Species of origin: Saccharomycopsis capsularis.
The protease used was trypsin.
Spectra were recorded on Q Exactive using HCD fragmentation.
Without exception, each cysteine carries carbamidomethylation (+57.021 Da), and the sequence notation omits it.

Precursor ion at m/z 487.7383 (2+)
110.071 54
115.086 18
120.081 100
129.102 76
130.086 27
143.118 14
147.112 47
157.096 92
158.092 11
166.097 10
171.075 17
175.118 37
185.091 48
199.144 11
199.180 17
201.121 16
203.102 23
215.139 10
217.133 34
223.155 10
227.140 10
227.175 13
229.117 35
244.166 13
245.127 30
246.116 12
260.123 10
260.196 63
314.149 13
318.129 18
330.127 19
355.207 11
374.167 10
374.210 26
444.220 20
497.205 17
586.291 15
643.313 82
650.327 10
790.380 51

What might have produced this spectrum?
SPFGGSSHAK, probability 0.99

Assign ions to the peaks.
imm H	110.071
imm F	120.081
y1-H2O	129.102
y1-NH3	130.086
y1	147.112
a2	157.096
b2	185.091
y2-NH3	201.121
int. PF-CO	217.133
int. PF	245.127
b3-H2O	314.149
y3	355.207
y9^2	444.220
y6	586.291
y7	643.313
y8	790.380